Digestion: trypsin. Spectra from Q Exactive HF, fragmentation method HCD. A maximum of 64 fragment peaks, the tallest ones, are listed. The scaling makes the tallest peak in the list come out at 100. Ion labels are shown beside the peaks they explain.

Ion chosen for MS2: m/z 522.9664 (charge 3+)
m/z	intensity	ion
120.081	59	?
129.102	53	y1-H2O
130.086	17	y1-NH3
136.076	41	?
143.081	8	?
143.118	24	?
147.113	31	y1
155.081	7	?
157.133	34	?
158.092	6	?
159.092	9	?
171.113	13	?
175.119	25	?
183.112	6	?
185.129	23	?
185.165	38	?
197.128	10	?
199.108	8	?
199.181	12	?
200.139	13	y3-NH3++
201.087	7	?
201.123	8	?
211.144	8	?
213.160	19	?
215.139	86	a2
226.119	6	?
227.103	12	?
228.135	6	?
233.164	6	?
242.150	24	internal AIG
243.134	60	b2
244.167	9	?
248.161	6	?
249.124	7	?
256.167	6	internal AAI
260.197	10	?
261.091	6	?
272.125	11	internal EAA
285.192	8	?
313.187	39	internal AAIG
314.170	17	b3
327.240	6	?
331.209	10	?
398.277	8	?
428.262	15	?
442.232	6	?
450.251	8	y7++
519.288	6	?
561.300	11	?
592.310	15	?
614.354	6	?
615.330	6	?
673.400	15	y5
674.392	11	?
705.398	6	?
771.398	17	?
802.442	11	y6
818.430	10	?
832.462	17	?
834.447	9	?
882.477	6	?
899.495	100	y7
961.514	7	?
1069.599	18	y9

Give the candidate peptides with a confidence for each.
1. LEAAIGIPEEQLRK (prob. 98%)

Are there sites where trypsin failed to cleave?
1 (after R13).

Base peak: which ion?
The signal at m/z 899.495 corresponds to y7, namely the last 7 residues (PEEQLRK), charge 1+.

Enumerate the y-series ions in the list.
y1, y5, y6, y7 and y9.

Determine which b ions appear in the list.
b2 and b3.